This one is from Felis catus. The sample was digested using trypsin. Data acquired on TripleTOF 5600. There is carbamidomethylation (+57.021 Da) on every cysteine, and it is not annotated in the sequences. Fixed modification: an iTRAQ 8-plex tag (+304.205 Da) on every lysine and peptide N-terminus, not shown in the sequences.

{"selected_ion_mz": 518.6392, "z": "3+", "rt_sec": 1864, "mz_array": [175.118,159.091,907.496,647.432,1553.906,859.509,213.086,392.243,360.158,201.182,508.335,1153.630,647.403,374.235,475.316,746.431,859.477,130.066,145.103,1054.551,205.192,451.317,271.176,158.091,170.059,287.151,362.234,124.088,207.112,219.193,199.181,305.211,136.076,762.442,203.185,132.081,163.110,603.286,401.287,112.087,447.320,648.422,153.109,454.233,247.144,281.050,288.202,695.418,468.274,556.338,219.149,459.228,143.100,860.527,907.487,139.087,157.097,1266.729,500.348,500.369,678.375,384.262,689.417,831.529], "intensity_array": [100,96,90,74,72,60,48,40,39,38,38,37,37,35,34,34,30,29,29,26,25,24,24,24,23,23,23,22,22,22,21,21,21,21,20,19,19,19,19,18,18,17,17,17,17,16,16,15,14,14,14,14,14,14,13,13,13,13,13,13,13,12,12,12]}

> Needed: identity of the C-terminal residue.
R, arginine.

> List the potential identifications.
SFRPDFVLIR - 0.99

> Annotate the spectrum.
112.09 (imm R-NH3), 158.09 (y1-NH3), 175.12 (y1), 271.18 (y2-NH3), 288.20 (y2), 305.21 (cleaved tag), 360.16 (internal PDF), 384.26 (y3-NH3), 392.24 (b1), 401.29 (y3), 500.35 (y4), 647.43 (y5), 678.38 (b3-NH3), 695.42 (b3), 762.44 (y6), 859.51 (y7), 907.50 (b5), 1054.55 (b6), 1153.63 (b7), 1266.73 (b8), 1553.91 (precursor)

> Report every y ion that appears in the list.
y1, y2, y3, y4, y5, y6 and y7.